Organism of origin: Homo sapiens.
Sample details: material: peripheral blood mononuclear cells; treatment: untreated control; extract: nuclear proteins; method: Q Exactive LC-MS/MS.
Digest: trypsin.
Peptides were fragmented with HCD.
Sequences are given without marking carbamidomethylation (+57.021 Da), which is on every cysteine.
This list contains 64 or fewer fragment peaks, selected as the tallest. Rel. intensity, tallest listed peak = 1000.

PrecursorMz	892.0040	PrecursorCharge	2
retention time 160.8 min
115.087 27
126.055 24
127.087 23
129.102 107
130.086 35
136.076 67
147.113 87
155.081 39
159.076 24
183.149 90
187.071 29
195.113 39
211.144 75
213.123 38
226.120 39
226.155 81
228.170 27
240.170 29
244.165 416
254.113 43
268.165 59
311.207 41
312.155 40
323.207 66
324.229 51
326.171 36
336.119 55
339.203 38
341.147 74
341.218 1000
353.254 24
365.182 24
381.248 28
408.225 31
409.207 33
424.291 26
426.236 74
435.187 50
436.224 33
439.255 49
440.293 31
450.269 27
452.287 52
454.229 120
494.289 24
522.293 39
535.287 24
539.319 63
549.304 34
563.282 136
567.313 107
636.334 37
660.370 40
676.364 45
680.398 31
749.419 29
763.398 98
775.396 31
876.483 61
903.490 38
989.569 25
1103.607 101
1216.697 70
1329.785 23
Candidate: DAGPLLISLKDGYVPPK
Match confidence: very high
Could also be: none
Modified residues: none
Backbone bonds with an ion: 11 of 16
Protein match: Coronin-1A (CORO1A, P31146)
Residues: 384-400
Organism: Homo sapiens
Neutral mass: 1781.993 Da
Labelled peaks:
127.087  int GP-28
129.102  y1-18
130.086  y1-17
136.076  immonium Y
147.113  y1
155.081  int GP
159.076  a2
183.149  int PL-28
187.071  b2
195.113  int PP
211.144  int PL
226.120  int AGP
226.155  y2-18
244.165  y2
268.165  int GPL
323.207  y3-18
324.229  int PLL
336.119  int DGY
339.203  int AGPL
341.147  b4
341.218  y3
381.248  int GPLL
426.236  a5
435.187  int DGYV
436.224  b5-18
454.229  b5
539.319  a6
549.304  b6-18
567.313  b6
660.370  y6
680.398  b7
749.419  b8-18
775.396  y7
903.490  y8
1103.607  y10
1216.697  y11
1329.785  y12